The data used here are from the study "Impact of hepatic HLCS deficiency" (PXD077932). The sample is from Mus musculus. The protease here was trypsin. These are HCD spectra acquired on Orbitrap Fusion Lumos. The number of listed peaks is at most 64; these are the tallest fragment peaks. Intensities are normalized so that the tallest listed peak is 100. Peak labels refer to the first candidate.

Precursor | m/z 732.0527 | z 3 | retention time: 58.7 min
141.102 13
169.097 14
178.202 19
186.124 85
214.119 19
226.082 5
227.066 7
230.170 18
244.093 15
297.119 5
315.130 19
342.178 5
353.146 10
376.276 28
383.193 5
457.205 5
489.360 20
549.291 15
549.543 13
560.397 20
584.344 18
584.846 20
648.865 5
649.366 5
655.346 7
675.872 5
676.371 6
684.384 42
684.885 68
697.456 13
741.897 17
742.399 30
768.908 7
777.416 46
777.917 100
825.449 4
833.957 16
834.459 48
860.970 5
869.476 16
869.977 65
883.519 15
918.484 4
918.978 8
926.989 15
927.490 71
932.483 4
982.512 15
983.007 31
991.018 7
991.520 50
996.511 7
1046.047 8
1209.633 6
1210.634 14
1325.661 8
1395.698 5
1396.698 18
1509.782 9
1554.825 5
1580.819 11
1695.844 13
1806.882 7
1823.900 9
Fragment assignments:
| m/z | ion |
|---|---|
| 376.28 | y1 +K(tmt) |
| 489.36 | y2 +L |
| 560.40 | y3 +A |
| 697.46 | y4 +H |
| 883.52 | y6 +GE |
| 584.34 | y8^2+ +QR |
| 648.87 | y9^2+ +E |
| 684.38 | y10^2+ +A |
| 741.90 | y11^2+ +D |
| 777.42 | y12^2+ +A |
| 833.96 | y13^2+ +I |
| 869.48 | y14^2+ +A |
| 926.99 | y15^2+ +D |
| 991.02 | y16^2+ +Q |
| 214.12 | b2 +NV |
| 342.18 | b3 +Q |
| 457.21 | b4 +D |
| 675.87 | y10-NH3^2+ |
| 768.91 | y12-NH3^2+ |
| 825.45 | y13-NH3^2+ |
| 860.97 | y14-NH3^2+ |
| 918.48 | y15-NH3^2+ |
| 982.51 | y16-NH3^2+ |
| 186.12 | a2 |
| 315.13 | QDA internal |
| 230.17 | whole tag |
| 584.85 | y8^2+ isotope |
| 649.37 | y9^2+ isotope |
| 676.37 | y10-NH3^2+ isotope |
| 684.89 | y10^2+ isotope |
| 742.40 | y11^2+ isotope |
| 918.98 | y15-NH3^2+ isotope |
| 983.01 | y16-NH3^2+ isotope |
Match: NVQDAIADAEQRGEHALK(tmt) (confidence 0.99)
Molecular formula: C89[13C]4H153N28[15N]O32
Monoisotopic mass: 2193.1341 Da
Error: +1.0 ppm
Share of listed intensity explained: 52%
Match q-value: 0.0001
From protein: Keratin, type II cytoskeletal 2 epidermal (KRT2, P35908)
Position in protein: 419-436
Organism: Homo sapiens